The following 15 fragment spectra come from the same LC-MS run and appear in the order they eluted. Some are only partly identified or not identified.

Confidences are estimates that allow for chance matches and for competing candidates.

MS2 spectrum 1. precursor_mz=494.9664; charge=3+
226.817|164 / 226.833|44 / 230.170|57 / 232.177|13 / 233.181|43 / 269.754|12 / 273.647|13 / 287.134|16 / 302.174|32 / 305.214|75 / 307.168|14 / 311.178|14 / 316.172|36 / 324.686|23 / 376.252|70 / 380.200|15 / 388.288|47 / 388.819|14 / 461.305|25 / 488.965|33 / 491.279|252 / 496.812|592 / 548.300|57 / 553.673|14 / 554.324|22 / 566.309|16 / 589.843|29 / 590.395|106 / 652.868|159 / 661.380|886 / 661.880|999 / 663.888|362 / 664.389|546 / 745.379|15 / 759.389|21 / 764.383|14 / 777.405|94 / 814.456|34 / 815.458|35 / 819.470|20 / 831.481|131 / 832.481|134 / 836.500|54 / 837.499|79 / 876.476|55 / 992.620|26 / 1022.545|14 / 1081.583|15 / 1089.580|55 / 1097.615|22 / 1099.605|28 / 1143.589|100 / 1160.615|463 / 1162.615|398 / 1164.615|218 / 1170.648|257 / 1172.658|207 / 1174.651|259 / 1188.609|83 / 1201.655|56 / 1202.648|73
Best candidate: (+304.21)-ADGTQVK(+304.21)R (95%)
Share of listed intensity explained: 18%
Backbone bonds with an ion: 5 of 7
Taxon: Bdellovibrio bacteriovorus
Peak identities:
y6	992.62
y6^2	496.81
y7^2	554.32
b1	376.25
b2	491.28
b3	548.30
b5	777.41
b6	876.48
y2-17	590.40
b5-18	759.39
precursor-18^3	488.97
intact tag	305.21

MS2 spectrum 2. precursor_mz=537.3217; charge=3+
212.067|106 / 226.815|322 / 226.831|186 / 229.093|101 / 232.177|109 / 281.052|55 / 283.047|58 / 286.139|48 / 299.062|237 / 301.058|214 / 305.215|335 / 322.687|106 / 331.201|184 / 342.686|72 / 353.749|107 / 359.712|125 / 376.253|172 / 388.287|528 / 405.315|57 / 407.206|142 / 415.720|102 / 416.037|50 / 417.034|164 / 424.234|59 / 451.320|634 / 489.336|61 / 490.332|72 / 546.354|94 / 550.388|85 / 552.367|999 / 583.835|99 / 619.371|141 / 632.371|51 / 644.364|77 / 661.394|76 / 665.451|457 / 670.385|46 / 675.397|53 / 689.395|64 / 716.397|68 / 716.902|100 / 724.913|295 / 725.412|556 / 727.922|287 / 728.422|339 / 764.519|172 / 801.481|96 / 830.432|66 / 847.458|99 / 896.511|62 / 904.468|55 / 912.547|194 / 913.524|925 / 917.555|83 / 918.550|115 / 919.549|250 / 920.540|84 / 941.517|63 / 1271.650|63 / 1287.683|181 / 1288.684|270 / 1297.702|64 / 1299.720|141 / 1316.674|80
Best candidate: (+304.21)-AIGENDRVK(+304.21) (90%)
Share of listed intensity explained: 15%
Backbone bonds with an ion: 7 of 8
Taxon: Bdellovibrio bacteriovorus
Peak identities:
y1	451.32
y2	550.39
y3^2	353.75
b1	376.25
b2	489.34
b3	546.35
b4	675.40
b6	904.47
y5-18	917.56
intact tag	305.22

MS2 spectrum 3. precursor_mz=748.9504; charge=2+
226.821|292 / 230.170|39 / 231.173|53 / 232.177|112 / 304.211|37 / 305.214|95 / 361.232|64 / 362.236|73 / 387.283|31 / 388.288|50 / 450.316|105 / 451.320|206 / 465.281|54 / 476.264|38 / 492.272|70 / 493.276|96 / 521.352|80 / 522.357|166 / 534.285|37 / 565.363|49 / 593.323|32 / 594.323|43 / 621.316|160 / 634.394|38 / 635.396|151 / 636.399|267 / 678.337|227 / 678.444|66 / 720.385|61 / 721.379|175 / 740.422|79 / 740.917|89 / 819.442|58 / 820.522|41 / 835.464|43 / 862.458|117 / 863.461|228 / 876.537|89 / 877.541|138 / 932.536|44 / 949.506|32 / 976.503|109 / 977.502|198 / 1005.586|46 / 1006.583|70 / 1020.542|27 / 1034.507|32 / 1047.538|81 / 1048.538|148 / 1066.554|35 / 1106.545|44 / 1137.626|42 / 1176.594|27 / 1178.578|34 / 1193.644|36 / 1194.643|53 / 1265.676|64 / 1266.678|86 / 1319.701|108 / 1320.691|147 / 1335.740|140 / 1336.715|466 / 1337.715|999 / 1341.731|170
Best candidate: (+304.21)-NDSVVINK(+304.21) (55%); else (+304.21)-NDSVVLNK(+304.21) (30%)
Peak identities for the leading candidate:
y1	451.32
y2	565.36
y3	678.44
b2	534.29
b3	621.32
b4	720.39
b6	932.54
a3	593.32
intact tag	305.21
Probably co-isolated: (+304.21)-GMEGAINAK(+304.21)/2 at m/z 749.93, with b2 493.28, y2 522.36, y3 636.40, y5 820.52, b6 863.46, y6 877.54, b7 977.50, y7 1006.58, b8 1048.54, y8 1137.63

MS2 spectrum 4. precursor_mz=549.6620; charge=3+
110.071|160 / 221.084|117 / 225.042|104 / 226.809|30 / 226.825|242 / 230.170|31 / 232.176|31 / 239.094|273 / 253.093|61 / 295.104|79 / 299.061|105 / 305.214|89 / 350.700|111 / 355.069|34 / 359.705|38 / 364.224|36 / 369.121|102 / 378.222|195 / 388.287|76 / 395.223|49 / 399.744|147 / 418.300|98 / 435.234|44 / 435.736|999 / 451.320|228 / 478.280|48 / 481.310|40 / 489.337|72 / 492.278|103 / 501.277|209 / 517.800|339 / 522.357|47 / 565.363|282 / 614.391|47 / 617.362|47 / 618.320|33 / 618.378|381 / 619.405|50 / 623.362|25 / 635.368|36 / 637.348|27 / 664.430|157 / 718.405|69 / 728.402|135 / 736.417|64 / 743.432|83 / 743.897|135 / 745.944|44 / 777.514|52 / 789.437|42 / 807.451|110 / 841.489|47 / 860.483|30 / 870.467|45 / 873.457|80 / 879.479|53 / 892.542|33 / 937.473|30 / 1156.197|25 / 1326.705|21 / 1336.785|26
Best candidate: (+304.21)-LAEHDLVNK(+304.21) (99%)
Share of listed intensity explained: 45%
Backbone bonds with an ion: 8 of 8
Taxon: Bdellovibrio bacteriovorus
Peak identities:
y1	451.32
y2	565.36
y3	664.43
y4	777.51
y5	892.54
b1	418.30
b2	489.34
b3	618.38
b4^2	378.22
b5	870.47
b5^2	435.74
b6^2	492.28
int(HD)	253.09
immonium H	110.07
intact tag	305.21
Probably co-isolated: (+304.21)-ATGTTAINLPAGTR/3 at m/z 549.98, with y5 501.28, b4 635.37, y7 728.40, b5 736.42, b6 807.45, y8 841.49

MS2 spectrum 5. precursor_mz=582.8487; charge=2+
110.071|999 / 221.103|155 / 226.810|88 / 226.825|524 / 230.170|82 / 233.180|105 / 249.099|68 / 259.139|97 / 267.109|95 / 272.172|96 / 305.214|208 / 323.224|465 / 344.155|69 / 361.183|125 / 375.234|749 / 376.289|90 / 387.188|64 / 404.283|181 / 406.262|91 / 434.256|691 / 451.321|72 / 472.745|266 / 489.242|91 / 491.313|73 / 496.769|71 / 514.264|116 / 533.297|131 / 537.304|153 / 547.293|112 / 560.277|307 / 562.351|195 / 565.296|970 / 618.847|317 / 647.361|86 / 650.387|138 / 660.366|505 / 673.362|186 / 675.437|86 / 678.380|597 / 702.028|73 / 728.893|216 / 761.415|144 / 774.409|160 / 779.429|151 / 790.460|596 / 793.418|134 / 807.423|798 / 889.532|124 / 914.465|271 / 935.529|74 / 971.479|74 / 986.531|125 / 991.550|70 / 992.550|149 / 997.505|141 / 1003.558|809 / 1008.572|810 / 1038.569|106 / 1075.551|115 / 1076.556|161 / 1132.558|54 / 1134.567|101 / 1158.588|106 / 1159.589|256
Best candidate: (+304.21)-VSALDVTR (98%)
Share of listed intensity explained: 17%
Backbone bonds with an ion: 6 of 7
Taxon: Bdellovibrio bacteriovorus
Peak identities:
y3	375.23
y7	761.42
b1	404.28
b2	491.31
b3	562.35
b4	675.44
b5	790.46
b6	889.53
y2-17	259.14
a1	376.29
intact tag	305.21

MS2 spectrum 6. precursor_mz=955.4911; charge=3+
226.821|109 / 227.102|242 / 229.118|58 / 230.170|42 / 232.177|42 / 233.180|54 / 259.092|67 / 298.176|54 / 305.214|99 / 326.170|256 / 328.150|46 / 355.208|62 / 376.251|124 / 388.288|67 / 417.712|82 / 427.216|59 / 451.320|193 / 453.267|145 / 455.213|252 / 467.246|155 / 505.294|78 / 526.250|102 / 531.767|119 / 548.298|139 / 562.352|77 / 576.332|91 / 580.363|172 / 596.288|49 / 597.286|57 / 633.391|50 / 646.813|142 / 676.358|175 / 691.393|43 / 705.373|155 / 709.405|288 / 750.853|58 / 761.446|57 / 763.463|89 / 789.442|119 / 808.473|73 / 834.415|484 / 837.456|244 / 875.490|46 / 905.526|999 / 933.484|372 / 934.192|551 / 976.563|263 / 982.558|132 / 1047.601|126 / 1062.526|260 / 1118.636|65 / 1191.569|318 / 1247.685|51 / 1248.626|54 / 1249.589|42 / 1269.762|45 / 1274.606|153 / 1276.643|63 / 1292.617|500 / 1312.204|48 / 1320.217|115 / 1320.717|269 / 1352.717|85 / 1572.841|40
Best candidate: (+304.21)-AEAEEVEETPEVEAAAPVEEK(+304.21) (99%)
Share of listed intensity explained: 68%
Backbone bonds with an ion: 18 of 20
Taxon: Bdellovibrio bacteriovorus
Peak identities:
y1	451.32
y2	580.36
y3	709.41
y3^2	355.21
y4	808.47
y5	905.53
y5^2	453.27
y6	976.56
y7	1047.60
y8	1118.64
y9	1247.69
y12	1572.84
y13^2	837.46
b1	376.25
b2	505.29
b3	576.33
b4	705.37
b5	834.42
b6	933.48
b7	1062.53
b8	1191.57
b9	1292.62
y2-18	562.35
y3-18	691.39
b9-18	1274.61
int(PE)	227.10
int(EV)	229.12
int(EE)	259.09
int(PEV)	326.17
int(ETP)	328.15
int(TPEV)	427.22
int(PEVE)	455.21
int(PEVEA)	526.25
int(PEVEAA)	597.29
intact tag	305.21

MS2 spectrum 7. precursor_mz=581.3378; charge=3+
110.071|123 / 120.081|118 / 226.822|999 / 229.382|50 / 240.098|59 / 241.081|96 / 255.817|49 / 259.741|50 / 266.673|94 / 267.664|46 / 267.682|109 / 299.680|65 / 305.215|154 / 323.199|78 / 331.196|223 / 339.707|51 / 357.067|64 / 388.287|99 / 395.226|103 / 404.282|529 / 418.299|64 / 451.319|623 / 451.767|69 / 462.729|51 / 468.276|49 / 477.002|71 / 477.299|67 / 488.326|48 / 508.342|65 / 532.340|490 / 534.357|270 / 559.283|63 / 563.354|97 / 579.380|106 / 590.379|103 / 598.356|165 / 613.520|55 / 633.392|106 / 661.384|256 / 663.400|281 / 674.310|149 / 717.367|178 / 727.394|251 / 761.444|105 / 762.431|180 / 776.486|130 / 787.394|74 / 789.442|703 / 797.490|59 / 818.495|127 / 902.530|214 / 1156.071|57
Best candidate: (+304.21)-VQEQLLEM(+15.99)K(+304.21) (99%)
Share of listed intensity explained: 53%
Backbone bonds with an ion: 8 of 8
Taxon: Bdellovibrio bacteriovorus
Peak identities:
y1	451.32
y2	598.36
y2^2	299.68
y3	727.39
b1	404.28
b2	532.34
b3	661.38
b4	789.44
b5	902.53
y2-64	534.36
y2-64^2	267.68
y3-64	663.40
y4-64	776.49
y5-18^2	468.28
a3	633.39
a4	761.44
intact tag	305.22

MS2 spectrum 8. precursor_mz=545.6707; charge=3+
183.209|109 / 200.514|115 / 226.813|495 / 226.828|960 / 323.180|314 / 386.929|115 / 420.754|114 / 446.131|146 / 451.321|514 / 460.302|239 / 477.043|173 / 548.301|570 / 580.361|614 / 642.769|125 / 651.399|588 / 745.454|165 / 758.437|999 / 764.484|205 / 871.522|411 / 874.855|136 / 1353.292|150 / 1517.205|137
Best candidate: (+304.21)-NEPLLLAEK(+304.21) (99%)
Share of listed intensity explained: 53%
Backbone bonds with an ion: 6 of 8
Taxon: Bdellovibrio bacteriovorus
Peak identities:
y1	451.32
y2	580.36
y3	651.40
y4	764.48
b2	548.30
b4	758.44
b5	871.52

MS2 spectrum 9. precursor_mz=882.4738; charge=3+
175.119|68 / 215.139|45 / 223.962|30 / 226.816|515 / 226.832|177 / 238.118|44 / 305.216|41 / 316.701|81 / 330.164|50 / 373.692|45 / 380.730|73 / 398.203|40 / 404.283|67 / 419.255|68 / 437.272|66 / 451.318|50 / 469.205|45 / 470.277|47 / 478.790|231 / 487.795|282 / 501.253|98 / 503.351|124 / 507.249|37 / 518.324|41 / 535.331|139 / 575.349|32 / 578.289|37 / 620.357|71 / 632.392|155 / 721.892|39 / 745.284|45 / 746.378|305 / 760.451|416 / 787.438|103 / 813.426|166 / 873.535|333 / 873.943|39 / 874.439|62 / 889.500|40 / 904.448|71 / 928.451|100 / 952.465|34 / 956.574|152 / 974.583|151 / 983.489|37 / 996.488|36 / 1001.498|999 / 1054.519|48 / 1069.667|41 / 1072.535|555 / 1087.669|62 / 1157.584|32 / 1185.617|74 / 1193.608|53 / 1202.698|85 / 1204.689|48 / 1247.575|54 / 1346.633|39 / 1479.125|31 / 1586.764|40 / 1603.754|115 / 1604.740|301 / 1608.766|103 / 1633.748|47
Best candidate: (+304.21)-VVEQITLDGSNIAPSAPAAASSSR (99%)
Share of listed intensity explained: 53%
Backbone bonds with an ion: 16 of 23
Taxon: Bdellovibrio bacteriovorus
Peak identities:
y1	175.12
y5	507.25
y6	578.29
y8	746.38
y8^2	373.69
y10	904.45
y11	1001.50
y11^2	501.25
y12	1072.54
y13	1185.62
b1	404.28
b2	503.35
b3	632.39
b4	760.45
b5	873.54
b6	974.58
b7	1087.67
b8	1202.70
y11-18	983.49
y12-18	1054.52
b6-18	956.57
int(IT)	215.14
int(TLD)	330.16
int(PAAAS)	398.20
intact tag	305.22
Probably co-isolated: (+304.21)-NVGFDDQLYFSR/2 at m/z 882.95, with b2 518.32, b3 575.35, y6 813.43, y7 928.45, b6 952.47, b8 1193.61, y10 1247.58, y11 1346.63

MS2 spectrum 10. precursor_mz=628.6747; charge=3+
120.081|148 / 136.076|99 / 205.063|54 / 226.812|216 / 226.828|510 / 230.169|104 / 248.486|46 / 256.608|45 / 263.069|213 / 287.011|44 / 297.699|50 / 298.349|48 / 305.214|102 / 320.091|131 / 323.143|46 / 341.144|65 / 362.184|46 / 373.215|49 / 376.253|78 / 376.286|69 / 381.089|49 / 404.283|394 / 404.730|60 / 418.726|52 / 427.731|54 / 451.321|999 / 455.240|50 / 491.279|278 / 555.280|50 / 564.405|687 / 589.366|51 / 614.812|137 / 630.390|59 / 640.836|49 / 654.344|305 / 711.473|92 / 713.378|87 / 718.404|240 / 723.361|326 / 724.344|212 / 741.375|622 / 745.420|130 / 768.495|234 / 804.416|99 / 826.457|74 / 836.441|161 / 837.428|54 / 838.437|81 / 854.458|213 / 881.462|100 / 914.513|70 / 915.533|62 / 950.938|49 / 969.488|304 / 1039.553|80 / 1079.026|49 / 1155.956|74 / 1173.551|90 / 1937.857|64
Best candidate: (+304.21)-ADYSIDM(+15.99)GFIK(+304.21) (99%)
Share of listed intensity explained: 59%
Backbone bonds with an ion: 10 of 10
Taxon: Bdellovibrio bacteriovorus
Peak identities:
y1	451.32
y2	564.41
y3	711.47
y4	768.50
y5	915.53
b1	376.25
b2	491.28
b3	654.34
b4	741.38
b5	854.46
b6	969.49
b8	1173.55
b4-18	723.36
b5-18	836.44
a4	713.38
int(M(+15.99)G)	205.06
int(DM(+15.99))	263.07
int(DM(+15.99)G)	320.09
immonium F	120.08
immonium Y	136.08
intact tag	305.21

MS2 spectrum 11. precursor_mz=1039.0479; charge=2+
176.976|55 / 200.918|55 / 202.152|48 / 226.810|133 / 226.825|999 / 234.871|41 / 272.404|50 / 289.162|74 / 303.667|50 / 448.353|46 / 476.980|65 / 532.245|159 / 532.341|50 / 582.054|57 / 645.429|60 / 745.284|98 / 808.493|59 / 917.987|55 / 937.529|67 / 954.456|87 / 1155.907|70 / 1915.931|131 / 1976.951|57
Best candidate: (+304.21)-GIGIYEVSPPLDQDNR (90%)
Share of listed intensity explained: 22%
Backbone bonds with an ion: 7 of 15
Taxon: Bdellovibrio bacteriovorus
Peak identities:
y2	289.16
y4	532.25
y8	954.46
b3	532.34
b4	645.43
b5	808.49
b6	937.53

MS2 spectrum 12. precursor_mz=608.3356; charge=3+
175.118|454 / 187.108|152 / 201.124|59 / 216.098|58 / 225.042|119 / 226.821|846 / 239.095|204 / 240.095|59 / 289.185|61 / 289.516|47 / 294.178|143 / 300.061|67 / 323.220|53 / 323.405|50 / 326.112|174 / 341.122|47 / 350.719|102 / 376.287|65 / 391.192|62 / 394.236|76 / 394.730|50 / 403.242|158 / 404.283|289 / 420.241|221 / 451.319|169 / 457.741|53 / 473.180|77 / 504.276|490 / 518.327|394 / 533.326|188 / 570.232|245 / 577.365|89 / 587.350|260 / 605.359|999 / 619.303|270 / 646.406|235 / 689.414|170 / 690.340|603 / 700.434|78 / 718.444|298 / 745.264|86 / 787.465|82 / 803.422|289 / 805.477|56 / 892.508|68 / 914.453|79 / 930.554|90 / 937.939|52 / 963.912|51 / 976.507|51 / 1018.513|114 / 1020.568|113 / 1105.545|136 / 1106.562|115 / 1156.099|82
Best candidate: (+304.21)-VNSLSSQIADLTDR (90%)
Share of listed intensity explained: 56%
Backbone bonds with an ion: 12 of 13
Taxon: Bdellovibrio bacteriovorus
Peak identities:
y1	175.12
y3	391.19
y4	504.28
y5	619.30
y6	690.34
y7	803.42
y9	1018.51
y10	1105.55
b1	404.28
b2	518.33
b3	605.36
b4	718.44
b5	805.48
b6	892.51
b7	1020.57
y8-17	914.45
b3-18	587.35
b4-18	700.43
b5-18	787.47
a1	376.29
a3	577.37
int(SL)	201.12
int(SQ)	216.10

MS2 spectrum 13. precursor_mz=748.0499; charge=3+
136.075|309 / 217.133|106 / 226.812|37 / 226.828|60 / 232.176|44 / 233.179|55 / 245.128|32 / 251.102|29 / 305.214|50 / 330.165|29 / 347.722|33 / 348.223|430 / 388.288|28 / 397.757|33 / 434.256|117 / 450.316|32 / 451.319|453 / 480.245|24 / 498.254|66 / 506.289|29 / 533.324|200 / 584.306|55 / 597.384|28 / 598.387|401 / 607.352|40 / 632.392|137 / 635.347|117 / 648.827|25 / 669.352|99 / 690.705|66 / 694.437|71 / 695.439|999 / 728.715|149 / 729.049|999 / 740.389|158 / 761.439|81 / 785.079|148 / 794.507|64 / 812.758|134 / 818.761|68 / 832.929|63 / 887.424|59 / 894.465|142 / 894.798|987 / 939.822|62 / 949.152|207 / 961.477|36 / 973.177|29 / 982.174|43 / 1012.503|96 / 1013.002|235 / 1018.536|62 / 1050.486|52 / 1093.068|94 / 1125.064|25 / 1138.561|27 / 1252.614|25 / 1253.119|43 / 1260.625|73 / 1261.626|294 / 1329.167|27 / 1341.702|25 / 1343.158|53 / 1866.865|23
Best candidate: (+304.21)-GSGYAIEPLYGYETVYR (90%)
Share of listed intensity explained: 9%
Backbone bonds with an ion: 6 of 16
Taxon: Bdellovibrio bacteriovorus
Peak identities:
y7	887.42
y8	1050.49
y10	1260.63
b3	506.29
b4	669.35
b5	740.39
immonium Y	136.08
intact tag	305.21

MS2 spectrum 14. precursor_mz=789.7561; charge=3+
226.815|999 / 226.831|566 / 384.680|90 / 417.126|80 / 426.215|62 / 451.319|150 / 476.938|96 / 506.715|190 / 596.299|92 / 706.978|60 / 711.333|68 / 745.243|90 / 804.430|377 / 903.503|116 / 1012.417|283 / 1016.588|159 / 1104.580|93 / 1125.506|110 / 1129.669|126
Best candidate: (+304.21)-SGM(+15.99)DGEDLILIVPQGTVFR (90%)
Share of listed intensity explained: 37%
Backbone bonds with an ion: 8 of 18
Taxon: Bdellovibrio bacteriovorus
Peak identities:
y7	804.43
y8	903.50
y9	1016.59
y10	1129.67
b3	596.30
b4	711.33
b7	1012.42
b8	1125.51
int(DGED)	417.13

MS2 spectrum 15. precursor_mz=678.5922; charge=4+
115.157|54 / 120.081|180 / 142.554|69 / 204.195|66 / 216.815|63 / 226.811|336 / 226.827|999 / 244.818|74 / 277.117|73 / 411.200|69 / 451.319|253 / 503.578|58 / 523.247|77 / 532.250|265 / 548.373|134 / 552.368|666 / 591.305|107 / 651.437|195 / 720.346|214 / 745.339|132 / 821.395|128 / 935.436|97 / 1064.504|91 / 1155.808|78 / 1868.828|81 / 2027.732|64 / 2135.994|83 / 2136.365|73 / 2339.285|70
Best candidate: (+304.21)-NGDETNQLMSEFENFVTK(+304.21) (90%)
Share of listed intensity explained: 38%
Backbone bonds with an ion: 7 of 17
Taxon: Bdellovibrio bacteriovorus
Peak identities:
y1	451.32
y2	552.37
y3	651.44
b3	591.31
b4	720.35
b5	821.40
b6	935.44
immonium F	120.08

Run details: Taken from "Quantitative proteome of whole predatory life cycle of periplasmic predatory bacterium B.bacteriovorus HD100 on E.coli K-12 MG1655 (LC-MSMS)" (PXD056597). The origin of the sample is Bdellovibrio bacteriovorus HD100. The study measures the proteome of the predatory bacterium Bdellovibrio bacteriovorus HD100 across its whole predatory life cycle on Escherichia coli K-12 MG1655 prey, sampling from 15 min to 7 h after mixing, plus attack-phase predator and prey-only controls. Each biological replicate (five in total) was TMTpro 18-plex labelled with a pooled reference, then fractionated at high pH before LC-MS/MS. Sample details: strain: HD100 and K-12 MG1655; material: cell pellet; genotype: wild type; medium: Ca/HEPES buffer. The peptides result from digestion with trypsin. The instrument was Orbitrap Fusion Lumos.